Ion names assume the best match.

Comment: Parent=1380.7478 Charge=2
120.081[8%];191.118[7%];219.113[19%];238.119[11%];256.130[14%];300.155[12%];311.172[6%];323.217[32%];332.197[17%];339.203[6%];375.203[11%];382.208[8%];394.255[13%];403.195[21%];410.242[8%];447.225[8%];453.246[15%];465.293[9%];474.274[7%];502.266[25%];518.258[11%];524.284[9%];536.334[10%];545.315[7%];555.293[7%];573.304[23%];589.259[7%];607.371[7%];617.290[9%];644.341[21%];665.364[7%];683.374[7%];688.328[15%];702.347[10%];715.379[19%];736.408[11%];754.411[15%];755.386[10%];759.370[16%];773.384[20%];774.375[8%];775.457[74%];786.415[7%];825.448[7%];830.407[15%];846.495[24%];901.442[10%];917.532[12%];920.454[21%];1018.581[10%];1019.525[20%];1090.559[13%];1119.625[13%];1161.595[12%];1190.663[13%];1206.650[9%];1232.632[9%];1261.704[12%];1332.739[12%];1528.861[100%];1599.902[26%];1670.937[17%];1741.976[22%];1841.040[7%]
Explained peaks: [(323.217, "y3 +PAK(+8)"), (394.255, "y4 +A"), (465.293, "y5 +A"), (536.334, "y6 +A"), (607.371, "y7 +A"), (775.457, "y9 +PA"), (846.495, "y10 +A"), (917.532, "y11 +A"), (1018.581, "y12 +T"), (1119.625, "y13 +T"), (1190.663, "y14 +A"), (1261.704, "y15 +A"), (1332.739, "y16 +A"), (1528.861, "y18 +PV"), (1599.902, "y19 +A"), (1670.937, "y20 +A"), (1741.976, "y21 +A"), (1841.040, "y22 +V"), (219.113, "b2 +AF"), (332.197, "b3 +L"), (518.258, "b5 +AD"), (702.347, "b7 +PS"), (773.384, "b8 +A"), (920.454, "b9 +F"), (1019.525, "b10 +V"), (1090.559, "b11 +A"), (1161.595, "b12 +A"), (1232.632, "b13 +A"), (1206.650, "y28-NH3²⁺"), (191.118, "a2"), (238.119, "PSA-H2O internal"), (256.130, "PSA internal"), (300.155, "LAD internal"), (311.172, "AAAP internal"), (339.203, "AAPV internal"), (382.208, "PAAAA internal"), (410.242, "PVAAA internal"), (447.225, "FLAD internal"), (453.246, "PAAAAA internal"), (502.266, "PSAFV internal"), (573.304, "PSAFVA internal"), (120.081, "imm F")]
Shortlist: {"AFLADPSAFVAAAPVAAATTAAPAAAAAPAK(+8)": "firm, 99%"}
Modified residues: a heavy SILAC label on K31 | Chemical formula: C120[13C]6H198N30[15N]2O37 | Mass error: +2.6 ppm | Bonds covered: 23 of 30 | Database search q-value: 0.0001 | Protein: Large ribosomal subunit protein uL10 (RPLP0, P05388) | Location: 267-297 | Order not fixed by the main ion series: A1-F2, A4-D5, P6-S7, P14-V15, P23-A24, P29-K31

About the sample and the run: The sample under study is from Homo sapiens. Recorded for this sample: strain: MKN-74; material: cells; health: stomach cancer; fraction: fraction 7. Protease for the digest: trypsin. Spectra were acquired by HCD fragmentation; the instrument was Q Exactive.